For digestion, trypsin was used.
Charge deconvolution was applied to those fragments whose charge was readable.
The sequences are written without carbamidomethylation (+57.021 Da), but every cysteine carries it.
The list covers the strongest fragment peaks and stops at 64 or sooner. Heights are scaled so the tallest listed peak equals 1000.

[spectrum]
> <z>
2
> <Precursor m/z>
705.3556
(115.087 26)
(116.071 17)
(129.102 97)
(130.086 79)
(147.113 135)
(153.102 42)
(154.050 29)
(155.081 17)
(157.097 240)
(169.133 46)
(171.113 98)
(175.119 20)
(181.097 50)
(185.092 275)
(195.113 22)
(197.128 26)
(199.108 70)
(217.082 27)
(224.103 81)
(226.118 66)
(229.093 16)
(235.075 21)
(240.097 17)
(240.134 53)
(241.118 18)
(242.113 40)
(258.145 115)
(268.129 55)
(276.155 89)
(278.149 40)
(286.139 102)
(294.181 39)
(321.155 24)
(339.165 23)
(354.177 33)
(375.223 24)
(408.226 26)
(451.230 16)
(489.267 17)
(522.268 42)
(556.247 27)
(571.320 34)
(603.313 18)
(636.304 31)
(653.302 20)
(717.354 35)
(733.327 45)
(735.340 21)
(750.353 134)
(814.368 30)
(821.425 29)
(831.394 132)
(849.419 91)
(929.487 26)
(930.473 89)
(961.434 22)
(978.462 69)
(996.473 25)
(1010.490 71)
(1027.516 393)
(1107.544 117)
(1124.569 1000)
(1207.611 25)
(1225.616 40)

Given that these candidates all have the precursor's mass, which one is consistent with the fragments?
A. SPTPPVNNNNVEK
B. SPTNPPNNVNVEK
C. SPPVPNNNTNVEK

Option A, SPTPPVNNNNVEK.

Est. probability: 99%
Interpreted peaks: 129.102 = y1-H2O, 130.086 = y1-NH3, 147.113 = y1, 157.097 = a2, 169.133 = int(PV-CO), 171.113 = int(PT-CO), 181.097 = int(PT-H2O), 185.092 = b2, 195.113 = int(PP), 197.128 = int(PV), 199.108 = int(PT), 229.093 = int(NN), 258.145 = a3, 268.129 = b3-H2O, 276.155 = y2, 286.139 = b3, 294.181 = int(PPV), 375.223 = y3, 408.226 = int(PPVN), 489.267 = y4, 522.268 = int(PPVNN), 603.313 = y5, 653.302 = int(PVNNNN), 717.354 = y6, 814.368 = y7-NH3, 831.394 = y7, 1010.490 = y9-NH3, 1027.516 = y9, 1107.544 = y10-NH3, 1124.569 = y10, 1207.611 = y11-H2O, 1225.616 = y11